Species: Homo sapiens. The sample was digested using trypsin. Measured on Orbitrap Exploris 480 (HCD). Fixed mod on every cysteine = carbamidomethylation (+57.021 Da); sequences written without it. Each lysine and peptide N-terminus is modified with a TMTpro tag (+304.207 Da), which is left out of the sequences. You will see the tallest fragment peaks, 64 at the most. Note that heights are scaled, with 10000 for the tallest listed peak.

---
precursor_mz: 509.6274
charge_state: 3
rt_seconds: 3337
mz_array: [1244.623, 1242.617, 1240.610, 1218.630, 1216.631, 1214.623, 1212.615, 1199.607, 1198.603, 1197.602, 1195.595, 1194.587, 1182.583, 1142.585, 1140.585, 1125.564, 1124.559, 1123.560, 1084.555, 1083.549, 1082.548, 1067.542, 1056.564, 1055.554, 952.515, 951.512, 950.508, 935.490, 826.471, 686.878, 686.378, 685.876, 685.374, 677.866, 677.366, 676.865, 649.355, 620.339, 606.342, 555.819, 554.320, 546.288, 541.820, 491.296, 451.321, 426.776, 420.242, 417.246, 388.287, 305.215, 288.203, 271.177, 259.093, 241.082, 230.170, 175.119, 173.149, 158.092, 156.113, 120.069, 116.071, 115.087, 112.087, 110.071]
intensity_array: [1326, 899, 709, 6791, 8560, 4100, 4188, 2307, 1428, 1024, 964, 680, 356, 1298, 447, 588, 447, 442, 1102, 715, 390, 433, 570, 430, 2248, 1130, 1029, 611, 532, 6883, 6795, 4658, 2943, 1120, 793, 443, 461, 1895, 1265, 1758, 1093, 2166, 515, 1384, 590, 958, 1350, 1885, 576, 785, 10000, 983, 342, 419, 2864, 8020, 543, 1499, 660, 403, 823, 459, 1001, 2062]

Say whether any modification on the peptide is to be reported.
No, none to report.

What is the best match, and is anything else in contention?
DKEEEIR - very high, 99%

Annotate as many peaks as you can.
| m/z | ion |
|---|---|
| 288.203 | y2 |
| 175.119 | y1 |
| 546.288 | y4 |
| 620.339 | b5 2+ |
| 417.246 | y3 |
| 555.819 | b4 2+ |
| 158.092 | y1-NH3 |
| 491.296 | b3 2+ |
| 420.242 | b1 |
| 554.320 | y6 2+ |
| 112.087 | immonium R-NH3 |
| 271.177 | y2-NH3 |
| 426.776 | b2 2+ |
| 305.215 | cleaved tag |

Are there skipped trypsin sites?
1 (after K2).